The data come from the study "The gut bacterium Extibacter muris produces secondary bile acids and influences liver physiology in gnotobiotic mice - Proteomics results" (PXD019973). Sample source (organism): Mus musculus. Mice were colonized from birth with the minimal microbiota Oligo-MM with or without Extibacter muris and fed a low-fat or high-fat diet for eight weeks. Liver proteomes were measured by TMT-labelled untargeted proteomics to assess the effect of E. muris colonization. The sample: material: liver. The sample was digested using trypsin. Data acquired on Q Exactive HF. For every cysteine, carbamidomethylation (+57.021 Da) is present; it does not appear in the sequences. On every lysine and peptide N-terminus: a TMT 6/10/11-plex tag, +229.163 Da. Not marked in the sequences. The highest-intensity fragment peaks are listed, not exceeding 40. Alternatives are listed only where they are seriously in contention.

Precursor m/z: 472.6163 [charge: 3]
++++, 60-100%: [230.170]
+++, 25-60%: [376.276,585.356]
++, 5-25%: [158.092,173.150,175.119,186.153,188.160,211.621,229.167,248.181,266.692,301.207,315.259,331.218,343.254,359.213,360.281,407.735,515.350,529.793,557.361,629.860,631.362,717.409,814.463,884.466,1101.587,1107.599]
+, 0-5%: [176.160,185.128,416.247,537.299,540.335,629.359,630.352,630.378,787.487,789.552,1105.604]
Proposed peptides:
#1 LQNPSDRK, 0.99
Backbone bonds with an ion: 4 of 7
Protein: Vesicle-associated membrane protein-associated protein A (Vapa, Q9WV55)
Measured neutral mass: 1414.827 Da
Order taken from the database: Q2-N3, P4-D6
Peak assignments: tag ion at 230.170; y2²⁺ at 266.692; a1 at 315.259; b1 at 343.254; y1 at 376.276; y5-NH3²⁺ at 407.735; y5²⁺ at 416.247; y2-NH3 at 515.350; y7²⁺ at 537.299; a3 at 557.361; b3 at 585.356; y3-NH3 at 630.378; y4-NH3 at 717.409; y5-NH3 at 814.463; b6 at 884.466